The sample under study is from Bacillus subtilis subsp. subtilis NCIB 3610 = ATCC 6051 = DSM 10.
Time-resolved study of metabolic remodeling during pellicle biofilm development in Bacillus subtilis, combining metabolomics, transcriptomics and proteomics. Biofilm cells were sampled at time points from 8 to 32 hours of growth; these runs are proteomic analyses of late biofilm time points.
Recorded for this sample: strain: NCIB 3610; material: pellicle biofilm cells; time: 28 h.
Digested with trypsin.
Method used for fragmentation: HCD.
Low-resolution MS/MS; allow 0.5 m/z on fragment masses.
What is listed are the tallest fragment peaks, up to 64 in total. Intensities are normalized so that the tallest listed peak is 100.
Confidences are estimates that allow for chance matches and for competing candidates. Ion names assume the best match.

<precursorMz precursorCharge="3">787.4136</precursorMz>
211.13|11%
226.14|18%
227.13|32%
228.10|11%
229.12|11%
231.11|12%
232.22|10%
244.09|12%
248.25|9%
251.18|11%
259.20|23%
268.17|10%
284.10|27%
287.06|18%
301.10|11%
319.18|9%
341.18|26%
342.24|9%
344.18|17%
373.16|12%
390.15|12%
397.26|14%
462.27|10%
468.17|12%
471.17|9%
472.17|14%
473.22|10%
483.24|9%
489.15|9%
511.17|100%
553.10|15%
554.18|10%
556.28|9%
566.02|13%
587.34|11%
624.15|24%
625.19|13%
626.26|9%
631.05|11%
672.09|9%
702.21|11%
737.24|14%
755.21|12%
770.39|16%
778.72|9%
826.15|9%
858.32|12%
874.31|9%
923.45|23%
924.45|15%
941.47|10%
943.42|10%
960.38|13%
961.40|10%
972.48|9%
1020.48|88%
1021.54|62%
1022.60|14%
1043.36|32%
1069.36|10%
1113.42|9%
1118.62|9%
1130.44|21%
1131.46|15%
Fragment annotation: y3 +ATK (319.18) | y4 +A (390.15) | y5 +Y (553.10) | y6 +A (624.15) | y7 +L (737.24) | y9 +GE (923.45) | y9²⁺ (462.27) | y10 +P (1020.48) | y10²⁺ (511.17) | b2 +II (227.13) | b3 +N (341.18) | b4 +M (472.17) | b9 (960.38) | b11 +LG (1130.44) | y2-NH3 (231.11) | y3-H2O (301.10) | y4-NH3 (373.16) | y9+i (924.45) | b9+i (961.40) | b11+i (1131.46)
Peptide call: IINMTSGQDLGPLPGELAYAATK
Match confidence: very strong
Modifications: none
Calculated mass: 2359.2093 Da
Cleavages seen: 12 of 22
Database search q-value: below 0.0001
Species: Bacillus subtilis